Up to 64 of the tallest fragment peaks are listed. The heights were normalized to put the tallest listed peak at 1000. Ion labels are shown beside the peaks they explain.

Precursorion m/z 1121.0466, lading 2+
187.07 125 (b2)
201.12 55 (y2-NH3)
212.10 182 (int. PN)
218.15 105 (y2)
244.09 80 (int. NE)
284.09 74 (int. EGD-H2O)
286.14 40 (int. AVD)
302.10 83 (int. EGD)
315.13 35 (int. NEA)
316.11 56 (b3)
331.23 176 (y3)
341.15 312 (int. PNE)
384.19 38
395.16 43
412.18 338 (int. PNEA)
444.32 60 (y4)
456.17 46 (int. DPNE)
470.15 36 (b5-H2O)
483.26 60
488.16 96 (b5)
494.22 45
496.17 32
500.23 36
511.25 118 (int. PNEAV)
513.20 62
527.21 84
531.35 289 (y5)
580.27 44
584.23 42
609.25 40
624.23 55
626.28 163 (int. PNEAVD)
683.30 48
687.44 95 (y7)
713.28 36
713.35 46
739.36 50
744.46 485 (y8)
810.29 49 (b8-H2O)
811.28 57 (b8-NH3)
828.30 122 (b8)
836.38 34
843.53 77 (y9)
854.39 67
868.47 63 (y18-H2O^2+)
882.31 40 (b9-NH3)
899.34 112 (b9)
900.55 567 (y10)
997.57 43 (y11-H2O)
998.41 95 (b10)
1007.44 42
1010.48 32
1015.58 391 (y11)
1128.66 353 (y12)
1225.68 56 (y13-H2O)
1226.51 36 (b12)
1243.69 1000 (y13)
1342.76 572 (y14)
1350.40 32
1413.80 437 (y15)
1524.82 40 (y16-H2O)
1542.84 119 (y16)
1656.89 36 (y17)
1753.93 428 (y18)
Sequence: DAEGDPNEAVDLDGVGGVSILAK, 99%
Mods: none
Molecular formula: C94H153N25O38
Monoisotopic mass: 2240.0808 Da
Intensity explained: 89%
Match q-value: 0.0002
Species: Saccharomyces cerevisiae
Neutral mass: 2240.079 Da
Order taken from the database: D1-A2, G4-D5, G17-V18, A22-K23

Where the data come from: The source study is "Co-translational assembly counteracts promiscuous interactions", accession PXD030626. The sample was taken from Saccharomyces cerevisiae. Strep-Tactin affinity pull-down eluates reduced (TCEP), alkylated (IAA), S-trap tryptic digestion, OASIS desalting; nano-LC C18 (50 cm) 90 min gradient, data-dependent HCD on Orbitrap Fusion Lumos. Digest: trypsin. The spectra were recorded on Orbitrap Fusion Lumos. The peak lists were processed by MaxQuant, which moves fragments of known charge to their 1+ m/z.